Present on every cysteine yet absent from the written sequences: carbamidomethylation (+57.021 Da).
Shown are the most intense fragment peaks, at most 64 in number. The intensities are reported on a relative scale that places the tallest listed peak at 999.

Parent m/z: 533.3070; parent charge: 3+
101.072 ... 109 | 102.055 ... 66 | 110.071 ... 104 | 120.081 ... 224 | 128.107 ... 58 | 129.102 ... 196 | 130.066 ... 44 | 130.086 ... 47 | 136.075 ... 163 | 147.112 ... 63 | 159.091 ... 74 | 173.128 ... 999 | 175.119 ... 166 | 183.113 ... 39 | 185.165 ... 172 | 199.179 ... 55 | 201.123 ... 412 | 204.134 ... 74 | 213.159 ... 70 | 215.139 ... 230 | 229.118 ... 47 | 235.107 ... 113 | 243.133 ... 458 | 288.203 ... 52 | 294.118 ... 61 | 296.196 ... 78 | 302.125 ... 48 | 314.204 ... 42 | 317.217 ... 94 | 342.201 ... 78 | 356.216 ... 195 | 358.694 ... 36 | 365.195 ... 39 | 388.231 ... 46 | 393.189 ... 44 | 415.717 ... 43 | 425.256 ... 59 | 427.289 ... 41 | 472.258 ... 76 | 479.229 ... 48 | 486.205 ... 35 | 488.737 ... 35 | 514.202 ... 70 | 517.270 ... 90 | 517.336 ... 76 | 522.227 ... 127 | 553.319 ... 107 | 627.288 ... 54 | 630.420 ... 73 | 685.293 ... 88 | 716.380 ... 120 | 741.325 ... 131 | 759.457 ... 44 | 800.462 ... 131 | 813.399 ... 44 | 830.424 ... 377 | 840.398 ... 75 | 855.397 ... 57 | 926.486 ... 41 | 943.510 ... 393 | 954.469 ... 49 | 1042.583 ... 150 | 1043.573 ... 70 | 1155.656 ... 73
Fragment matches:
| m/z | ion |
|---|---|
| 101.07 | imm(Q) |
| 102.06 | imm(E) |
| 110.07 | imm(H) |
| 136.08 | imm(Y) |
| 173.13 | a2 |
| 175.12 | y1 |
| 183.11 | b2-H2O |
| 185.17 | int VL-CO |
| 201.12 | b2 |
| 213.16 | int VL |
| 215.14 | int LE-CO |
| 243.13 | int LE |
| 288.20 | y2 |
| 296.20 | b3-H2O |
| 314.20 | b3 |
| 342.20 | int VLE |
| 356.22 | int LEL |
| 358.69 | y5++ |
| 415.72 | y6++ |
| 425.26 | y3 |
| 472.26 | y7++ |
| 553.32 | y4 |
| 716.38 | y5 |
| 813.40 | y6-NH3 |
| 830.42 | y6 |
| 926.49 | y7-NH3 |
| 943.51 | y7 |
| 1042.58 | y8 |
| 1155.66 | y9 |
ID: TVLELVINYQHLR
Posterior probability: 99%
Mods: none
Backbone bonds with an ion: 11 of 12
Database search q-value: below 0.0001
Order not fixed by the main ion series: T1-V2
Likely interfering peptide: DFNHINVELSLLGK, charge 3, m/z 533.62; its peaks: y1 147.11, y2 204.13, y3 317.22, b4 514.20, y5 517.34, b5 627.29, y6 630.42, b6 741.33, y7 759.46, b7 840.40

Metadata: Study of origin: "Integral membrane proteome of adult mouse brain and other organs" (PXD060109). This sample is of Mus musculus origin. Sample details: genotype: wild type; material: spleen; extract: integral membrane fraction (carbonate-extracted); time: adult. Digestion was done with trypsin.